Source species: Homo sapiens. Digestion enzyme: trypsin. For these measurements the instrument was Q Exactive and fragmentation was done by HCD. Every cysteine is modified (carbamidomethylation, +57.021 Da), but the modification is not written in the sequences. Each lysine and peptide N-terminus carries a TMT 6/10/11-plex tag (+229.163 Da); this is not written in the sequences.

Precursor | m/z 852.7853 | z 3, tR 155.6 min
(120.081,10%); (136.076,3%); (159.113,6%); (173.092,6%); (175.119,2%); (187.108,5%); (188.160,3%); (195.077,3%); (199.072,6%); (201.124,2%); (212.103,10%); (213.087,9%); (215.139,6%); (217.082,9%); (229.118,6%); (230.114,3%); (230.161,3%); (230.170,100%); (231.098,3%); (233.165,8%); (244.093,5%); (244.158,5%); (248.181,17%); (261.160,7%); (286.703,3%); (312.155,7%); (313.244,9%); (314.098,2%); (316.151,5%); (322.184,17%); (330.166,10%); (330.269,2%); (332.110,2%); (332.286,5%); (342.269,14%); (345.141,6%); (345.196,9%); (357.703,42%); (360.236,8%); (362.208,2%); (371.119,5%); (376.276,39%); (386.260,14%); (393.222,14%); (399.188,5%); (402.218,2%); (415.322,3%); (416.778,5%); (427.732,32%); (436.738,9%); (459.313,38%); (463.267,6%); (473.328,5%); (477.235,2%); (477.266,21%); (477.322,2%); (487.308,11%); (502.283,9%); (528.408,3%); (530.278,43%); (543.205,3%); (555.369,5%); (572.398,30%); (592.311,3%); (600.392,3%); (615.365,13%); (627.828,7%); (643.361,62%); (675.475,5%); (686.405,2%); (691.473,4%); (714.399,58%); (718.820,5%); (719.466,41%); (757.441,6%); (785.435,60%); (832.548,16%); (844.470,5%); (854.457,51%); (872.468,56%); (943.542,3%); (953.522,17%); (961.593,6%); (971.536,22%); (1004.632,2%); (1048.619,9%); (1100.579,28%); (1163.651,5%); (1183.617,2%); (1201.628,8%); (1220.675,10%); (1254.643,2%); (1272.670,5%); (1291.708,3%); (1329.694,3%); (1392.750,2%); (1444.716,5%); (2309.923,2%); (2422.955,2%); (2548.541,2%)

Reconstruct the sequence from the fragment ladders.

Converting the precursor at m/z 852.7853 (3+) to neutral mass gives 2555.334 Da.

The b series goes from the N-terminus, and its starting value is a proton (1.007):
b1 345.196: +344.189 = a mass that would fit D, after taking off the terminal +229.16
b2 402.218: +57.022 = G
b3 530.278: +128.060 = Q
b4 643.361: +113.083 = L/I
b5 714.399: +71.038 = A
b6 785.435: +71.036 = A
b7 872.468: +87.033 = S
b8 971.536: +99.068 = V
b9 1100.579: +129.043 = E
b10 1201.628: +101.049 = T
b11 1272.670: +71.042 = A
b12 1329.694: +57.024 = G
b13 1444.716: +115.022 = D
(MH+ - H2O) less the final b ion: 1093.61 = a gap, left open

The steps fix {344.189}GQLAASVETAGD{1093.61}, where a mass stands for residues that they leave open. Leu and Ile weigh the same, so both are written L.

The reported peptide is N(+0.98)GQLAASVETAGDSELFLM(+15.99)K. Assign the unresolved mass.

344.189 = (+229.16)-N(+0.98) (calculated 344.190)
1093.61 = SELFLM(+15.99)K(+229.16) (calculated 1093.604)
The peptide's calculated mass is 2555.319 Da.

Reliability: 0.90
Explained peaks: 120.081 = imm. F, 159.113 = SV-CO internal, 173.092 = TA internal, 187.108 = SV internal, 199.072 = SE-H2O internal, 201.124 = VE-CO internal, 212.103 = AAS-H2O internal, 213.087 = ET-H2O internal, 217.082 = SE internal, 229.118 = VE internal, 230.114 = AAS internal, 230.170 = intact tag, 231.098 = ET internal, 233.165 = LF-CO internal, 244.093 = AGD internal, 261.160 = LF internal, 312.155 = VET-H2O internal, 314.098 = DSE-H2O internal, 316.151 = SVE internal, 330.166 = VET internal, 332.110 = DSE internal, 345.141 = TAGD internal, 345.196 = b1, 376.276 = y1, 402.218 = b2, 459.313 = y2-CH4SO, 477.235 = SELF internal, 502.283 = a3, 530.278 = b3, 572.398 = y3-CH4SO, 615.365 = a4, 643.361 = b4, 686.405 = a5, 714.399 = b5, 719.466 = y4-CH4SO, 757.441 = a6, 785.435 = b6, 832.548 = y5-CH4SO, 844.470 = a7, 854.457 = b7-H2O, 872.468 = b7, 943.542 = a8, 953.522 = b8-H2O, 961.593 = y6-CH4SO, 971.536 = b8, 1048.619 = y7-CH4SO, 1100.579 = b9, 1163.651 = y8-CH4SO, 1183.617 = b10-H2O, 1201.628 = b10, 1220.675 = y9-CH4SO, 1254.643 = b11-H2O, 1272.670 = b11, 1291.708 = y10-CH4SO, 1329.694 = b12, 1392.750 = y11-CH4SO, 1444.716 = b13